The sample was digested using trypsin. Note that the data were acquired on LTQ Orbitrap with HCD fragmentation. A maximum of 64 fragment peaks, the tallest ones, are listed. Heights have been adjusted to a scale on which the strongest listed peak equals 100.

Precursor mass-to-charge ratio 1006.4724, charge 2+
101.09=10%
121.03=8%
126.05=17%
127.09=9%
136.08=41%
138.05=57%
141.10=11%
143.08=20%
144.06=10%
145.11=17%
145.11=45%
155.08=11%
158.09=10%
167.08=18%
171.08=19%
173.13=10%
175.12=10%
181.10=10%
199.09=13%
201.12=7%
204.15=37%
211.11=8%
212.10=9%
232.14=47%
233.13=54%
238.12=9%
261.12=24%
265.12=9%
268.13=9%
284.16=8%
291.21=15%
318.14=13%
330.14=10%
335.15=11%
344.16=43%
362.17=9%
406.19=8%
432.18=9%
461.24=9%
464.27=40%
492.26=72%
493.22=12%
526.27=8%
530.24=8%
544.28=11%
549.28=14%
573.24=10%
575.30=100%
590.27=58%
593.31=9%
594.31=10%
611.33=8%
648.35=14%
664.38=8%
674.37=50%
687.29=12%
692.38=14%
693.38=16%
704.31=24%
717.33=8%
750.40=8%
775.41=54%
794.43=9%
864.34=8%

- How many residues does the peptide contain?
  17 residues.

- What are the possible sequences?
  [iTRAQ4plex]-SPYTVTVGQAC[Carbamidomethyl]NPSAC[Carbamidomethyl]R, confident

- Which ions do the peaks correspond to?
  575.30,b4-18
492.26,b3
590.27,y5
775.41,b6-18
233.13,int. PY-28
674.37,b5-18
232.14,b1
344.16,int. PYT-18
136.08,immonium Y
464.27,a3
204.15,a1
261.12,int. PY
704.31,y6
145.11,cleaved tag
692.38,b5
493.22,y4
687.29,y6-17
335.15,y2
173.13,int. TV-28
175.12,y1
158.09,y1-17
573.24,y5-17
362.17,int. PYT
593.31,b4
265.12,int. YT
212.10,int. NP
461.24,int. PYTV
664.38,a5
864.34,y7
406.19,y3
201.12,int. TV

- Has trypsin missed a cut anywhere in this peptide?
  None.